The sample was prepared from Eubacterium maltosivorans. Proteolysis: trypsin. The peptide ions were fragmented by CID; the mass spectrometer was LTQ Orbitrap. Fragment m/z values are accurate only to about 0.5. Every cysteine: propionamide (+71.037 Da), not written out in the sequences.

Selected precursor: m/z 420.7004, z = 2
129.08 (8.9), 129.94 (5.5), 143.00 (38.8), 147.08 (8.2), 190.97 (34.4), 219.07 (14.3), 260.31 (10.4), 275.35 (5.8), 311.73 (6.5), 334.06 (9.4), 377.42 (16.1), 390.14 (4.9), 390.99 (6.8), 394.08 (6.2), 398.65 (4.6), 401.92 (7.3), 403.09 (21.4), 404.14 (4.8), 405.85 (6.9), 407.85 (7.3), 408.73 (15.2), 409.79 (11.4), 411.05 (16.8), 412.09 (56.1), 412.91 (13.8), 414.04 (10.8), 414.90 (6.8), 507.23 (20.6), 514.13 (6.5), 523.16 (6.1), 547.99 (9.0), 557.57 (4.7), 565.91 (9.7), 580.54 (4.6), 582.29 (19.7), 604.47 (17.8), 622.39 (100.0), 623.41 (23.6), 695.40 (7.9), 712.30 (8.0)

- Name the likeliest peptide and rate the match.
  SMDTMKK [99%]

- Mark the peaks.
  147.08	y1
507.23	y4
622.39	y5
311.73	y5(2+)
377.42	y6(2+)
219.07	b2
334.06	b3
129.08	y1-H2O
190.97	a2
412.09	precursor-H2O(2+)
623.41	y5+i